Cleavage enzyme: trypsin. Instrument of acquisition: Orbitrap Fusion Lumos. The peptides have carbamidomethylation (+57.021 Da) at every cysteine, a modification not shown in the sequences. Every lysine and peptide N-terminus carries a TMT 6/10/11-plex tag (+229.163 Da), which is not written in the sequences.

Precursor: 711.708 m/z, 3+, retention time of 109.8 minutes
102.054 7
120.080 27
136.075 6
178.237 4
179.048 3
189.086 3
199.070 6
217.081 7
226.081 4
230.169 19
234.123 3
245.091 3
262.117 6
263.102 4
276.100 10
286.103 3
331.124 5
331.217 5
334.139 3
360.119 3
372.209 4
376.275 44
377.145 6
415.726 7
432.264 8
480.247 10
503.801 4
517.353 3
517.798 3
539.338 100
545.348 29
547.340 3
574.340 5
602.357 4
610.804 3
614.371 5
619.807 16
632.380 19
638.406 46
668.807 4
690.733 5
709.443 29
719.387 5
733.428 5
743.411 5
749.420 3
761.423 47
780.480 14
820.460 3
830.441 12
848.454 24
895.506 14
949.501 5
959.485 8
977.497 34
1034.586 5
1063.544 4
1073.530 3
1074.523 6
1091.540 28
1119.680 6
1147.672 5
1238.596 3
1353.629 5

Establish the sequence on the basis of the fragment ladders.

Precursor record: m/z 711.708 | charge 3+ | neutral mass 2132.102 Da.

The y-ion series, read from the C-terminus, with a start of 19.018 (water plus a proton):
y1 376.275: +357.257 = K(+229.16)
y2 539.338: +163.063 = Y
y3 638.406: +99.068 = V
y4 709.443: +71.037 = A
y5 780.480: +71.037 = A
y6 895.506: +115.026 = D
Subtract the last y ion from the whole peptide (MH+): 1237.60 = an unassigned stretch

b series from the N-terminal end, starting value H+ (1.007):
b1 331.217: +330.210 = T with the terminal +229.16
b2 432.264: +101.047 = T
b3 545.348: +113.084 = L/I
b4 632.380: +87.032 = S
b5 761.423: +129.043 = E
b6 848.454: +87.031 = S
b7 977.497: +129.043 = E
b8 1091.540: +114.043 = N
b9 1238.596: +147.056 = F
b10 1353.629: +115.033 = D

Assigned peptide TTLSESENFDAAVYK, theoretical mass 2132.104 Da. These steps cannot tell L from I.

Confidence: 0.99
Fragment matches:
102.054	immonium E
120.080	immonium F
136.075	immonium Y
189.086	int. SE-CO
199.070	int. SE-H2O
217.081	int. SE
230.169	whole tag
234.123	int. NF-CO
262.117	int. NF
263.102	int. FD
331.124	int. SEN
331.217	b_1
334.139	int. FDA
376.275	y_1
377.145	int. NFD
432.264	b_2
517.353	a_3
539.338	y_2
545.348	b_3
614.371	b_4-H2O
632.380	b_4
638.406	y_3
709.443	y_4
733.428	a_5
743.411	b_5-H2O
761.423	b_5
780.480	y_5
820.460	a_6
830.441	b_6-H2O
848.454	b_6
895.506	y_6
949.501	a_7
959.485	b_7-H2O
977.497	b_7
1063.544	a_8
1073.530	b_8-H2O
1091.540	b_8
1238.596	b_9
1353.629	b_10